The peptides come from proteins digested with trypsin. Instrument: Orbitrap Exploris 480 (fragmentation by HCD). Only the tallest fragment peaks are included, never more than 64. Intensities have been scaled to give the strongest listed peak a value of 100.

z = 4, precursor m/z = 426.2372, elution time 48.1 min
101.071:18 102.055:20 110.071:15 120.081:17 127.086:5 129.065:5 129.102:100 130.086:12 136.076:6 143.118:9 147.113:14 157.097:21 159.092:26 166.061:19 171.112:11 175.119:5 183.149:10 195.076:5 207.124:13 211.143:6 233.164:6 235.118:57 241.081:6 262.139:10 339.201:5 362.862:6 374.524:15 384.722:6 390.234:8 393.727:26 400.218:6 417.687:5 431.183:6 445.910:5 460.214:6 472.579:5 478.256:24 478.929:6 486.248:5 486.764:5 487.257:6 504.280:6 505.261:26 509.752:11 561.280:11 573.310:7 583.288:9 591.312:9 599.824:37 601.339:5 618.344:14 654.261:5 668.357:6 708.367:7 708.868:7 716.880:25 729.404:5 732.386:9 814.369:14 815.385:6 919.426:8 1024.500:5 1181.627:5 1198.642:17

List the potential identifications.
LGVPHPLQQNLDKDK
Confidence in the match: high, 99%

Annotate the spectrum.
mz,ion
147.11,y(1)+
262.14,y(2)+
390.23,y(3)+
505.26,y(4)+
618.34,y(5)+
732.39,y(6)+
1198.64,y(10)+
599.82,y(10)++
400.22,y(10)+++
668.36,y(11)++
716.88,y(12)++
478.26,y(12)+++
171.11,b(2)+
601.34,b(6)+
129.10,y(1)-H2O+
130.09,y(1)-NH3+
486.25,y(8)-NH3++
591.31,y(10)-NH3++
708.37,y(12)-NH3++
143.12,a(2)+
339.20,internal PLQ
573.31,internal PHPLQ
101.07,Q immonium
110.07,H immonium
708.87,y(12)-NH3++ M+1

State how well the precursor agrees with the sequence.
The error is -0.7 ppm relative to the theoretical m/z of 426.2375.

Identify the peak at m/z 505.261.
The peak at m/z 505.261 is assigned to y(4)+, which represents the last 4 residues (DKDK), charge 1+.

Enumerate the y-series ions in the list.
y1, y2, y3, y4, y5, y6, y10, y11 and y12.

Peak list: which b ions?
b2 and b6.